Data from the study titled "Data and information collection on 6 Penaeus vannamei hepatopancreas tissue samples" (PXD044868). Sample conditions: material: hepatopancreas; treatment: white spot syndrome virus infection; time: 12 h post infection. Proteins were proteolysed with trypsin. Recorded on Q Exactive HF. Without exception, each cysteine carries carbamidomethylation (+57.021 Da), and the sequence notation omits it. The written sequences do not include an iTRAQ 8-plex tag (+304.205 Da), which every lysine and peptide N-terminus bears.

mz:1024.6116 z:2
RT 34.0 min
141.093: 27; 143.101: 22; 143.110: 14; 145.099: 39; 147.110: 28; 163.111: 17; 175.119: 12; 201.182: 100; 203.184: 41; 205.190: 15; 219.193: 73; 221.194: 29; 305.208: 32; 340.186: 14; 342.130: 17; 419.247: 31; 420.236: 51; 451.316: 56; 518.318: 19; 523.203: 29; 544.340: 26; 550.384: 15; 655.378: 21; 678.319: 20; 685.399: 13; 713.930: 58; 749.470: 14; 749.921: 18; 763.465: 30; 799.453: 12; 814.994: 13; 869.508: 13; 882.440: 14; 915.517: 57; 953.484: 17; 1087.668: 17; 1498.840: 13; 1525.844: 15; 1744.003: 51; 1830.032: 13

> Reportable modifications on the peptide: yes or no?
No modification to report.

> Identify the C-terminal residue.
Lysine [K].

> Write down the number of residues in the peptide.
9 residues in total.

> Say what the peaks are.
451.316 [y(1)]; 550.384 [y(2)]; 814.994 [y(8)^2]; 420.236 [b(1)]; 685.399 [b(6)^2]; 1498.840 [b(7)]; 749.921 [b(7)^2]; 799.453 [b(8)^2]

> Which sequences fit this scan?
DKFLQEEVK [firm]

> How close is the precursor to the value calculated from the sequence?
theoretical_mz=1024.6114; error=+0.2 ppm.